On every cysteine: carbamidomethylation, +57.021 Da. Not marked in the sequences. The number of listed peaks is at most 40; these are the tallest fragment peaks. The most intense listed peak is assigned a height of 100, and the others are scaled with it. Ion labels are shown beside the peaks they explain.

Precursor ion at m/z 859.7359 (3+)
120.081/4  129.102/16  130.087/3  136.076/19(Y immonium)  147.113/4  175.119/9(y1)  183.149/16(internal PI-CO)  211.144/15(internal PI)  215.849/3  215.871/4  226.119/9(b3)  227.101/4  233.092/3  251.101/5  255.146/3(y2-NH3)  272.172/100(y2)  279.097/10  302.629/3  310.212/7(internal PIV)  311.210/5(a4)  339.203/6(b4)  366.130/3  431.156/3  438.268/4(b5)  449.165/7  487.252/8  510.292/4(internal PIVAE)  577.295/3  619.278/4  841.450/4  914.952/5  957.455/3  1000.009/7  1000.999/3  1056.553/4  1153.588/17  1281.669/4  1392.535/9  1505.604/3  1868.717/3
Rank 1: GAPIVAEYLGGAVNCDAYHMTDPR (confidence 0.90)
Modified residues: only the fixed ones | Mass error: +2.7 ppm | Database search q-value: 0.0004 | Protein's organism: Brachypodium distachyon | Order not fixed by the main ion series: G1-P3, A6-D22

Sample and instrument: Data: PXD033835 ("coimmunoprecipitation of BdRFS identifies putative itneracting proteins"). Sample source (organism): Brachypodium distachyon. Experimental condition: material: leaf; health: healthy; extract: co-immunoprecipitation eluate, in-gel trypsin digest. The sample was digested using trypsin. The spectra come from Q Exactive HF, and fragmentation was by HCD.